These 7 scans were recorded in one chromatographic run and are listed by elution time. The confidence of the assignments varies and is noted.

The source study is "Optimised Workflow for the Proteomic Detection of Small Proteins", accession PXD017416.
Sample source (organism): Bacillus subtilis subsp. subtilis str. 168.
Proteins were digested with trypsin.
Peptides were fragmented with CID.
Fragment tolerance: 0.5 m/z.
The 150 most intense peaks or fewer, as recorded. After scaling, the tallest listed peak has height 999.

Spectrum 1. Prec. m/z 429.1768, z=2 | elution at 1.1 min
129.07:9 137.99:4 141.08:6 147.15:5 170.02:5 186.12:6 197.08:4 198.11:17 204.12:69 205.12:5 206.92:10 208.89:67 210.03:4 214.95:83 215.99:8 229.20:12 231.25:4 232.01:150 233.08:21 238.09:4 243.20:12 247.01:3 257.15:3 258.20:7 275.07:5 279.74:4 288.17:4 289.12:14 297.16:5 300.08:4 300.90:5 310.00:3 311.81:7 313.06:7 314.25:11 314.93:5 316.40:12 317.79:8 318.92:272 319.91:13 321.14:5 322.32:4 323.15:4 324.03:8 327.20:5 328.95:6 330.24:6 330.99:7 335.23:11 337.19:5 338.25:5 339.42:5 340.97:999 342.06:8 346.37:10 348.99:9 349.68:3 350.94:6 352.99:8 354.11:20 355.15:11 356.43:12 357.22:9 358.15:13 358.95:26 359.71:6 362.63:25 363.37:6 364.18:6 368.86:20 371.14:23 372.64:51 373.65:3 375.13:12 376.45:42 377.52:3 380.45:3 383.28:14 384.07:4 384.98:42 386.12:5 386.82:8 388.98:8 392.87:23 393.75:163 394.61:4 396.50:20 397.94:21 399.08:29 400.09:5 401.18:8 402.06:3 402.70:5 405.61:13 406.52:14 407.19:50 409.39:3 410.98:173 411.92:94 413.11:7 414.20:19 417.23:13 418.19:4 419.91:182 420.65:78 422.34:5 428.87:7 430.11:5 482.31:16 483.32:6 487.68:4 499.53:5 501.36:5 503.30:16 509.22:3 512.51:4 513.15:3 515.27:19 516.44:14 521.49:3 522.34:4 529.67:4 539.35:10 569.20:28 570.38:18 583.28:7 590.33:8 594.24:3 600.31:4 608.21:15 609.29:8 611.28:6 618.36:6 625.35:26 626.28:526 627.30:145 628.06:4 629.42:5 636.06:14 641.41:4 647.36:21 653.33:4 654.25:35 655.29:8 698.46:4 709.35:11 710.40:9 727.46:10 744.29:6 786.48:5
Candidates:
- AC[+57.0215]GSYN[+0.9840]GK (99%)
Explained intensity: 28%
Order not fixed by the main ion series: S4-N6, G7-K8
Explained peaks:
  232.01 b2
  393.75 y7 2+
  419.91 prec-H2O 2+
  569.20 y5
  626.28 y6
  627.30 y6 M+1
  654.25 b6
  655.29 b6 M+1

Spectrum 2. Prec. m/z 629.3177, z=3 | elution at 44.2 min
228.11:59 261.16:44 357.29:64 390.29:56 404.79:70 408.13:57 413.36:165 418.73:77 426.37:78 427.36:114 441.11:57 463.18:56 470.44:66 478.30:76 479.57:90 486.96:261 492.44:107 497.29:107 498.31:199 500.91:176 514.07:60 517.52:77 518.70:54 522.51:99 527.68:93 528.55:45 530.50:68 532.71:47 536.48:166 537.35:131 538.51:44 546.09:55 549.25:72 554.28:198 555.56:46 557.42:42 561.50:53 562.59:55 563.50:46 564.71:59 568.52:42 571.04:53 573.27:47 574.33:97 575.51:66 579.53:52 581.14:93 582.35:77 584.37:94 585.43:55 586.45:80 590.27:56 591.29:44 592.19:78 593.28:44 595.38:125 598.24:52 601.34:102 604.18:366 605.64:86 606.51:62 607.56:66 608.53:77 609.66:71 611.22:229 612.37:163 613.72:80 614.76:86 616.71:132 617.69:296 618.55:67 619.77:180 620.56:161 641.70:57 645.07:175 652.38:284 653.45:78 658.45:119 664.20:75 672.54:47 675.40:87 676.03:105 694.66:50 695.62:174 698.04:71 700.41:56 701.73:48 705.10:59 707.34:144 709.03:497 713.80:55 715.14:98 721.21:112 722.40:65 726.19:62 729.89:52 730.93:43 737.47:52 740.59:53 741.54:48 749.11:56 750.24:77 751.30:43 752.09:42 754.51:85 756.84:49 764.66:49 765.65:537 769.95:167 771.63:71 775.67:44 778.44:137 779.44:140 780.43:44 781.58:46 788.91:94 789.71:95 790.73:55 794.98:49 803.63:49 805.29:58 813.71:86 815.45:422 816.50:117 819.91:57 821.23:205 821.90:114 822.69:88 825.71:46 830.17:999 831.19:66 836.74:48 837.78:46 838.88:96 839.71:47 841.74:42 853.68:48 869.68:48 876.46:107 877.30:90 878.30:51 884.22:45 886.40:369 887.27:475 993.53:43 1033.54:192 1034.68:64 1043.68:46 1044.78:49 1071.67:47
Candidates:
- LNEIQRVFAYDFE[+57.0215]GK (70%)
Explained peaks:
  228.11 b2
  357.29 b3
  390.29 y3
  427.36 b7 2+
  500.91 b8 2+
  536.48 b9 2+
  645.07 y10 2+
  652.38 y5
  653.45 y5 M+1
  675.40 b11 2+
  709.03 y11 2+
  754.51 b6
  765.65 y12 2+
  815.45 y6
  816.50 y6 M+1
  830.17 y13 2+
  886.40 y7
  887.27 y14 2+
  1033.54 y8
  1034.68 y8 M+1
  1071.67 b9

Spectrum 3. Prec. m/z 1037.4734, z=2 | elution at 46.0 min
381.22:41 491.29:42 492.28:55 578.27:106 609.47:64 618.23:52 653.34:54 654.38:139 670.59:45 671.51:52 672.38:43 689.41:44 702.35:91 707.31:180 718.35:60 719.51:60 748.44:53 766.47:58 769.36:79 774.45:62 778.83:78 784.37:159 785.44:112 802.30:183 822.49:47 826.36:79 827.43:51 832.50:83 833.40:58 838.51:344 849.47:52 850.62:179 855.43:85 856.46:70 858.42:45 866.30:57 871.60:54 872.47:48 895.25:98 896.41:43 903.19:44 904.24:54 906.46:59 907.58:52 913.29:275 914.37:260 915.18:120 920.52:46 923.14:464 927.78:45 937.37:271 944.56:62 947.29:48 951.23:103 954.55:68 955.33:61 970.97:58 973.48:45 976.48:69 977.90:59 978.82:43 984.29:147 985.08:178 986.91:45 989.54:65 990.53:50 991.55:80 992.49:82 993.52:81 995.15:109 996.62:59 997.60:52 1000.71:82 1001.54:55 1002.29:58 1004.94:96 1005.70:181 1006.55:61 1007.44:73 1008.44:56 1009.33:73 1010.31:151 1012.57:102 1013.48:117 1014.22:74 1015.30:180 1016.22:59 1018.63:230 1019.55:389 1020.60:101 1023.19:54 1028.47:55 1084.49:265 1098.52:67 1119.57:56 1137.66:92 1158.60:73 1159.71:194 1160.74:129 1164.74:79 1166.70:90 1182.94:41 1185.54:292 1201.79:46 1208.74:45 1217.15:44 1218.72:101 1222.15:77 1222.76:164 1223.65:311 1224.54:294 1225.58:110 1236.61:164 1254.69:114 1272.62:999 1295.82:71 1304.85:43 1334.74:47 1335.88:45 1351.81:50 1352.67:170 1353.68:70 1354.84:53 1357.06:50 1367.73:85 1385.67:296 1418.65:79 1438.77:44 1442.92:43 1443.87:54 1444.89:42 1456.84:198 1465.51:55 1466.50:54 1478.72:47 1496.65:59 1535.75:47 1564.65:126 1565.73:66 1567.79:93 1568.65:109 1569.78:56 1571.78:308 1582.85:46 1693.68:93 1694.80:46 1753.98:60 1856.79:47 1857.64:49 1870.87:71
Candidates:
- NSSTIDALSTM[+15.9949]VMEGSM[+57.0215]VK (65%)
Explained peaks:
  578.27 y5
  618.23 b6
  707.31 y6
  774.45 a8
  784.37 b8-H2O
  802.30 b8
  838.51 y7
  920.52 y8-NH3
  937.37 y8
  973.48 b10-NH3
  1084.49 y9
  1119.57 b11-H2O
  1137.66 b11
  1185.54 y10
  1218.72 b12-H2O
  1236.61 b12
  1272.62 y11
  1367.73 b13
  1385.67 y12
  1438.77 y13-H2O
  1456.84 y13
  1478.72 b14-H2O
  1496.65 b14
  1535.75 b15-H2O
  1571.78 y14

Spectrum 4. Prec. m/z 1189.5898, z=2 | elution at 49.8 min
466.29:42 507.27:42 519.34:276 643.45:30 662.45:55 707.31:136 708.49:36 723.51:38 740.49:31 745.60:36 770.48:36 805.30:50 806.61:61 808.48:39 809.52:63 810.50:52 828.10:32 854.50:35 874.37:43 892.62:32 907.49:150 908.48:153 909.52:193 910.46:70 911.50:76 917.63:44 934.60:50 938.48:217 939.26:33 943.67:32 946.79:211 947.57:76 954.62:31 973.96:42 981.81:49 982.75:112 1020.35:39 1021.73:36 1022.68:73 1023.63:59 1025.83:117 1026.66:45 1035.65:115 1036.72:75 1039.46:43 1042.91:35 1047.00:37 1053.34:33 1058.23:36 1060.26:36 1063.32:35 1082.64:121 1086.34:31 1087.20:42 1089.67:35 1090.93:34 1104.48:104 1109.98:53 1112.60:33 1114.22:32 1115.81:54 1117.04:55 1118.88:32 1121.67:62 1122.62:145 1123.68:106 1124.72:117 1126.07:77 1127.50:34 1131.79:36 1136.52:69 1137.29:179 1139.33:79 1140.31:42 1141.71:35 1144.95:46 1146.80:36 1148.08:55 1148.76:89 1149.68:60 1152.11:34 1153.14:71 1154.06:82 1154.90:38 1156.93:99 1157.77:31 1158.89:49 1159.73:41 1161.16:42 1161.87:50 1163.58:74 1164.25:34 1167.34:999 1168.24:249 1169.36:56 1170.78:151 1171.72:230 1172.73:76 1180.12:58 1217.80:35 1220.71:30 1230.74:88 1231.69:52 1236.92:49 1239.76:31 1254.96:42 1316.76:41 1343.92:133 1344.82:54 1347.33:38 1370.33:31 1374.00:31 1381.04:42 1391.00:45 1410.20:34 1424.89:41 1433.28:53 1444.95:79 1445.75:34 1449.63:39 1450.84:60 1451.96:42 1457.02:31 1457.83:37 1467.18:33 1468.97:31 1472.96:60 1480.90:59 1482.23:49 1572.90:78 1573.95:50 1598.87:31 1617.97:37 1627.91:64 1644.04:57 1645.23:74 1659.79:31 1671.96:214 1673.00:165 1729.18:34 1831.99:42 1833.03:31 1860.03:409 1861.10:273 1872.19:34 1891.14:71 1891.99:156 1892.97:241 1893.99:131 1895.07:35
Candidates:
- TANTDEEARELLTQVGMPFQK (99%)
Explained intensity: 21%
Order not fixed by the main ion series: T1-D5, A8-L11, G16-M17, P18-K21
Explained peaks:
  519.34 y4
  707.31 y6
  708.49 y6 M+1
  806.61 y7
  934.60 y8
  938.48 y16 2+
  1035.65 y9
  1036.72 y9 M+1
  1148.76 y10
  1149.68 y10 M+1
  1230.74 b11
  1231.69 b11 M+1
  1572.90 b14
  1573.95 b14 M+1
  1617.97 y14
  1671.96 b15
  1673.00 b15 M+1
  1860.03 b17
  1861.10 b17 M+1

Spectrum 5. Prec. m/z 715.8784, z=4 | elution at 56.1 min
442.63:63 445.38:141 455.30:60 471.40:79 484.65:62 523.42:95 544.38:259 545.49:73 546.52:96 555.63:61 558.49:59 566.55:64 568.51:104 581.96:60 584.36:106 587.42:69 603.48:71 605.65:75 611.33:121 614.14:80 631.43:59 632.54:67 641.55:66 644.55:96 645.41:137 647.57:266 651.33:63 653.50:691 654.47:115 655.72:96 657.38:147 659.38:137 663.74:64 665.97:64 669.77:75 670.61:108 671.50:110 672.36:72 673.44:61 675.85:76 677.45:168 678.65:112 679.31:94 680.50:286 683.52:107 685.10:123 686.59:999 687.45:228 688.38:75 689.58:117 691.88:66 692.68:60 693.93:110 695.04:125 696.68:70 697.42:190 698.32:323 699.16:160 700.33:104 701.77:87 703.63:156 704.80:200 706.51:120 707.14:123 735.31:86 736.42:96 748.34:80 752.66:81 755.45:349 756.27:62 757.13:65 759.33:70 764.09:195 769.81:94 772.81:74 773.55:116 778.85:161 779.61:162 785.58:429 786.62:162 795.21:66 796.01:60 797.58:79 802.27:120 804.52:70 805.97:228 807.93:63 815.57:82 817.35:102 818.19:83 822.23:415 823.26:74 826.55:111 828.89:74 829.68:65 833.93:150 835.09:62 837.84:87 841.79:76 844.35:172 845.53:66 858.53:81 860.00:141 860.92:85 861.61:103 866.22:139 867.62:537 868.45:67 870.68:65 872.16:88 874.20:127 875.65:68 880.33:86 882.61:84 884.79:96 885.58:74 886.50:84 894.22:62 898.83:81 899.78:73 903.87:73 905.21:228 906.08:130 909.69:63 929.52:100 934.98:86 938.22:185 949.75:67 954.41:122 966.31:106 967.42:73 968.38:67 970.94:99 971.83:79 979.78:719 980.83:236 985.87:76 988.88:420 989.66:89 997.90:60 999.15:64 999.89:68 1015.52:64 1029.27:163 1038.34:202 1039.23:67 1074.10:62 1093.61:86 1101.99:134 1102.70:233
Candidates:
- ETN[+0.9840]IPVFHDDQHGTAIVTVAGLVNALK (40%)
- ETNIPVFHDDQHGTAIVTVAGLVNALK isolated at M+1 (30%)
- ETNIPVFHDDQ[+0.9840]HGTAIVTVAGLVNALK (15%)
Explained peaks under the best match:
  445.38 y4
  544.38 y5
  545.49 y5 M+1
  657.38 y6
  785.58 y8
  786.62 y8 M+1
  802.27 b7
  988.88 b18 2+
  1102.70 b21 2+

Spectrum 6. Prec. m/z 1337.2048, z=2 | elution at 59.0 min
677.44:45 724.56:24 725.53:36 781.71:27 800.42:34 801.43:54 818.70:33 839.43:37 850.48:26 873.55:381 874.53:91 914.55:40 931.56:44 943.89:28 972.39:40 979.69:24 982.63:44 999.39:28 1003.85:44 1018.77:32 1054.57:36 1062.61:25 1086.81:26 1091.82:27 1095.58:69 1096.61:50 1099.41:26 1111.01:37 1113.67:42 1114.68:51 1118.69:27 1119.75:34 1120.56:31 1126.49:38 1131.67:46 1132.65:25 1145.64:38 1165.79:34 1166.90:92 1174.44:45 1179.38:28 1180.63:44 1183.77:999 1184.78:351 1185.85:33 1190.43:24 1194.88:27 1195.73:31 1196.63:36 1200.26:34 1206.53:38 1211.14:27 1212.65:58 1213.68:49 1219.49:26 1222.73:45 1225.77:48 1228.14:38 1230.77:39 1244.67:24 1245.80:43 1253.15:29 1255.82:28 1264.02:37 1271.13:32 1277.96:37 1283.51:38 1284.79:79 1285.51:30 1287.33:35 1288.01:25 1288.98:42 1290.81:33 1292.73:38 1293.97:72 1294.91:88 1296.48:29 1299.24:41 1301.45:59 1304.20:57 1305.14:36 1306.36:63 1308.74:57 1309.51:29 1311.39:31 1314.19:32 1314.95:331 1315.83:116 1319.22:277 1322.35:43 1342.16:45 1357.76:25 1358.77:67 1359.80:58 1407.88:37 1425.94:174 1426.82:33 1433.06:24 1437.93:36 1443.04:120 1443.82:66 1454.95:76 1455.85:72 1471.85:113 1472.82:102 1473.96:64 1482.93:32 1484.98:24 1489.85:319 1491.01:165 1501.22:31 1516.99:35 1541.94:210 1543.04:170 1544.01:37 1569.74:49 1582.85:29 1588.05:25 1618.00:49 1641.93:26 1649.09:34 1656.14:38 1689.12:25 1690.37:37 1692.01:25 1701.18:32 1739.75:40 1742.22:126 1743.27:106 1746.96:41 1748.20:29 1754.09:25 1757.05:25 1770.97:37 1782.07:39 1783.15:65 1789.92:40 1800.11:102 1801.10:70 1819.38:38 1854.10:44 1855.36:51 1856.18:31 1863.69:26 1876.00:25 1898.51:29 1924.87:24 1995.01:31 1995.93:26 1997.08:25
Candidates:
- ALNGM[+15.9949]DSLLSIVQMPGGVPVATTSIGK isolated at M+1 (90%)
Explained intensity: 50%
Order not fixed by the main ion series: A1-L9, G16-V18, P19-K27
Explained peaks:
  800.42 b8-H2O
  801.43 b8-NH3
  873.55 y9
  874.53 y9 M+1
  914.55 b9-NH3
  931.56 b9
  1018.77 b10
  1086.81 y12
  1113.67 b11-H2O
  1114.68 b11-NH3
  1131.67 b11
  1132.65 b11 M+1
  1165.79 y13-H2O
  1166.90 y13-NH3
  1183.77 y13
  1184.78 y13 M+1
  1230.77 b12
  1314.95 y14
  1315.83 y14 M+1
  1358.77 b13
  1359.80 b13 M+1
  1425.94 y15-NH3
  1426.82 y15-NH3 M+1
  1443.04 y15
  1471.85 b14-H2O
  1489.85 b14
  1491.01 b14 M+1
  1541.94 y16
  1543.04 y16 M+1
  1742.22 y18
  1743.27 y18 M+1
  1782.07 b18-H2O
  1800.11 b18
  1801.10 b18 M+1

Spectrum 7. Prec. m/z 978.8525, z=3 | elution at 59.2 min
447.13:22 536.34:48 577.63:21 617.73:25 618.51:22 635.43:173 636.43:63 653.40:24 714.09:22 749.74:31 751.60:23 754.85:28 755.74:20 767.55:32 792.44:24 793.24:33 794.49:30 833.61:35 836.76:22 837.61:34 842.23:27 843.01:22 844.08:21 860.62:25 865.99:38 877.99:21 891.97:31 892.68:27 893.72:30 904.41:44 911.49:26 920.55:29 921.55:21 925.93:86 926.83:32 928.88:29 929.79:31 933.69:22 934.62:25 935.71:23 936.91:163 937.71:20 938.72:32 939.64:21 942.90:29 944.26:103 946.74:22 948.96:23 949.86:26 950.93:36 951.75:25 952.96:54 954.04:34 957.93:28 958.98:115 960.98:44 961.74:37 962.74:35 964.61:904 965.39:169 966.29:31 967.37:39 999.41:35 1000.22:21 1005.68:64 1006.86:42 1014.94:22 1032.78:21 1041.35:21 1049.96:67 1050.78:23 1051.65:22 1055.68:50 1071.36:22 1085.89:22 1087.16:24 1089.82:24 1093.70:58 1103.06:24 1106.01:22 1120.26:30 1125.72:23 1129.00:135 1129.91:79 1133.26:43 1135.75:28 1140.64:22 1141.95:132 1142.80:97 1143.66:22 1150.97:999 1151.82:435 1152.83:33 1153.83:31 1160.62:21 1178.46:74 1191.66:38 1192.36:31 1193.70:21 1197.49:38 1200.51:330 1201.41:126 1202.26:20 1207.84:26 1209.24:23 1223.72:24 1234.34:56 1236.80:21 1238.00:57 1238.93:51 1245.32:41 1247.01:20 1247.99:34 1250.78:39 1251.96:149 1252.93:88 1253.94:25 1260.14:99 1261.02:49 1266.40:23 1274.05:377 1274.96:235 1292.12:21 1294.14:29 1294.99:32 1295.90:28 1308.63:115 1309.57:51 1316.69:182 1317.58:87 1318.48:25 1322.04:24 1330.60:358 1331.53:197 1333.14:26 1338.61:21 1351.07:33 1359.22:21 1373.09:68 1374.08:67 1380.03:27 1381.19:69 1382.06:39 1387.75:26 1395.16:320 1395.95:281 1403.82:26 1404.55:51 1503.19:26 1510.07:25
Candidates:
- [+26.0157]-TGLQARPAALFVQEANRFTSDVFLEK (65%)
Explained peaks:
  536.34 y4
  635.43 y5
  653.40 b6
  925.93 b17 2+
  936.91 y25 3+
  1141.95 y20 2+ or b21-H2O 2+
  1150.97 b21 2+
  1200.51 b22 2+
  1251.96 b12
  1252.93 b12 M+1
  1274.05 b23 2+
  1330.60 b24 2+
  1395.16 b25 2+